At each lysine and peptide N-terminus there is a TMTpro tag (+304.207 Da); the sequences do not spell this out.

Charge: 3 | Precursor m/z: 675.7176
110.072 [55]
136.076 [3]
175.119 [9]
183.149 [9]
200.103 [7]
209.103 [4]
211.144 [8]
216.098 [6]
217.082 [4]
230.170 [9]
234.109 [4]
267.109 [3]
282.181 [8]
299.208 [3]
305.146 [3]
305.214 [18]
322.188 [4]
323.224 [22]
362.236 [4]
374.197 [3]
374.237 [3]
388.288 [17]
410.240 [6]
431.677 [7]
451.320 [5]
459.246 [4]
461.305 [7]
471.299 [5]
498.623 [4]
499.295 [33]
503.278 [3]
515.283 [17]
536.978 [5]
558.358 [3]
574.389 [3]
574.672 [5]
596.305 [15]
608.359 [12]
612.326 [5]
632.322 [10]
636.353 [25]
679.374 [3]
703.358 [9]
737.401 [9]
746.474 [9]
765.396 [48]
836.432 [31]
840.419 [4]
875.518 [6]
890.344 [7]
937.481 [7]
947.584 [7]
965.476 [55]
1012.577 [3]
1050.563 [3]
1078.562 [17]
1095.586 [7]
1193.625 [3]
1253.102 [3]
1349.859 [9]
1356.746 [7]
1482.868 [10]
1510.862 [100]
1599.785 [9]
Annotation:
1510.862,b8+
965.476,b6+
110.072,immonium H
765.396,b4+
499.295,b2+
836.432,b5+
636.353,b3+
305.214,whole tag
515.283,y5+
1078.562,b7+
608.359,a3+
1482.868,a8+
183.149,internal PL-CO
746.474,internal AEIK
737.401,a4+
211.144,internal PL
282.181,internal PLA
947.584,y6+
200.103,internal AQ
937.481,a6+
410.240,internal PLAQ
216.098,y2-H2O+
471.299,a2+
234.109,y2+
362.236,b1+
217.082,y2-NH3+
1050.563,a7+
305.146,y3+
267.109,internal HE
374.197,b4-H2O++
Sequence: GHHEAEIKPLAQS (highly likely); or GHHEAELKPLAQS (less likely)
Chemical formula: C77[13C]14H147N21[15N]4O26; Calculated mass: 2024.1300 Da; Backbone bonds with an ion: 10 of 12; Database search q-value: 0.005; Measured neutral mass: 2024.131 Da

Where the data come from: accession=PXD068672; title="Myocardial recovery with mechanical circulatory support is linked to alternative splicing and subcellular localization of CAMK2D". The sample under study is from Homo sapiens. SP3 digestion with Lys-C/trypsin, serial TiO2 then Fe-NTA phosphopeptide enrichment, TMTpro labelling, high-pH reversed-phase fractionation into 12 fractions, nanoLC C18 on Q Exactive HF-X, MS2 by HCD. The sample was digested using trypsin. Which instrument? Q Exactive HF-X. The peak lists were processed by MaxQuant, which moves fragments of known charge to their 1+ m/z.